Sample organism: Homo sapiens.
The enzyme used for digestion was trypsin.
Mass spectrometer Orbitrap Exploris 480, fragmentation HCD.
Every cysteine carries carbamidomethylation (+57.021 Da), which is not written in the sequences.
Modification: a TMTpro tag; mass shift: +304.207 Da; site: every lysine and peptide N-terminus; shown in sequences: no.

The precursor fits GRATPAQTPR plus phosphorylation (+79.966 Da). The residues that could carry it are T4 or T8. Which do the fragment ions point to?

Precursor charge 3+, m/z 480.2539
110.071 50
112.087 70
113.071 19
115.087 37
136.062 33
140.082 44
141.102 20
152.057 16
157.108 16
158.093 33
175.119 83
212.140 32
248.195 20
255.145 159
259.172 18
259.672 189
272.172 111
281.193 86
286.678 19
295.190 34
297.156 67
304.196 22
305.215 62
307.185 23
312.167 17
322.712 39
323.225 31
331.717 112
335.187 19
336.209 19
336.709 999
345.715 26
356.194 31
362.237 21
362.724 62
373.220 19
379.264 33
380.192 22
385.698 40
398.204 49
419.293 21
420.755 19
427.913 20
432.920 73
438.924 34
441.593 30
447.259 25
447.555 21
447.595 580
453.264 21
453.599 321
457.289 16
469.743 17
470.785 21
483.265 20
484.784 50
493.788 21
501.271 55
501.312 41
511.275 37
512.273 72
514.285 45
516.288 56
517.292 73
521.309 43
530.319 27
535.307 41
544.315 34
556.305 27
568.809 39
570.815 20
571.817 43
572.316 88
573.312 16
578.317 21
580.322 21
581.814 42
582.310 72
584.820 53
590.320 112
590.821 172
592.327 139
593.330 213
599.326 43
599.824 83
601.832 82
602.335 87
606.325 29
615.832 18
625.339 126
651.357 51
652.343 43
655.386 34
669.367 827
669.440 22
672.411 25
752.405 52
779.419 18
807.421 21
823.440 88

It sits on T4: GRAT(ph)PAQTPR. Compatible with b4^2 at 385.698, y5 at 572.316 and y6 at 669.367: T4. Not compatible: T8.

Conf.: confident
Explained peaks:
175.119: y1
272.172: y2
373.220: y3
572.316: y5
669.367: y6
335.187: y6^2
362.237: b1
259.672: b2^2
295.190: b3^2
385.698: b4^2
469.743: b6^2
157.108: y1-H2O
158.093: y1-NH3
255.145: y2-NH3
356.194: y3-NH3
483.265: y4-H2O
651.357: y6-H2O
652.343: y6-NH3
752.405: y7-H3PO4
823.440: y8-H3PO4
501.312: b2-NH3
286.678: b3-NH3^2
672.411: b4-H3PO4
336.709: b4-H3PO4^2
420.755: b6-H3PO4^2
484.784: b7-H3PO4^2
535.307: b8-H3PO4^2
447.595: parent-H3PO4^3
297.156: internal PAQ
398.204: internal PAQT
112.087: imm(R-NH3)
305.215: whole tag